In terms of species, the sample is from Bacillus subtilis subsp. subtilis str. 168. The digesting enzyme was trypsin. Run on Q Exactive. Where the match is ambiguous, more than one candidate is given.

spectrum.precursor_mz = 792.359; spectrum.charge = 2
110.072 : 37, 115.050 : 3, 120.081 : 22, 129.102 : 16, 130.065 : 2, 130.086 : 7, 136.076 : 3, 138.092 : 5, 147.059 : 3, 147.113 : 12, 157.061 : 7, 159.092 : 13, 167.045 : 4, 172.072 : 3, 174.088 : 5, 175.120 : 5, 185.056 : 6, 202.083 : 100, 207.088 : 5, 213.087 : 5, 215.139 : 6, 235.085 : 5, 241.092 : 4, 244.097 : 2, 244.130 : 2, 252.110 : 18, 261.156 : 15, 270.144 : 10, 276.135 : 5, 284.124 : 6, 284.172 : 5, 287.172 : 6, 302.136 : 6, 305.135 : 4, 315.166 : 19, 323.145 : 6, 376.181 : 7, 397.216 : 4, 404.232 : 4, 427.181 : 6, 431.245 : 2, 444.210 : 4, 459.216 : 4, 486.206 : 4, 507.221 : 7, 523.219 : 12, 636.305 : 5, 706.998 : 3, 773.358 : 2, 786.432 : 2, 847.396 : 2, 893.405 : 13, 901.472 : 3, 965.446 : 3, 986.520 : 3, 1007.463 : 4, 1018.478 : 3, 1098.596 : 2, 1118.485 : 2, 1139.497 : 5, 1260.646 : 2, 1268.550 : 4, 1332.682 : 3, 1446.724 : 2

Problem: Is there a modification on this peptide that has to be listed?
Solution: None.

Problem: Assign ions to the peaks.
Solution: {"y1 +K": 147.113, "y2 +H": 284.172, "y3 +F": 431.245, "y8": 1007.463, "b3 +ETA": 302.136, "y1-H2O": 129.102, "y1-NH3": 130.086, "y9-NH3": 1118.485, "b2-H2O": 213.087, "b3-H2O": 284.124, "immonium H": 110.072, "immonium F": 120.081, "immonium Y": 136.076}

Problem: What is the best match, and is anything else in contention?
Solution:
#1 ETAFQNPDSYFHK, 99%

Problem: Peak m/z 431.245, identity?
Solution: Identity of m/z 431.245: y3 - the last 3 residues (FHK), charge 1+.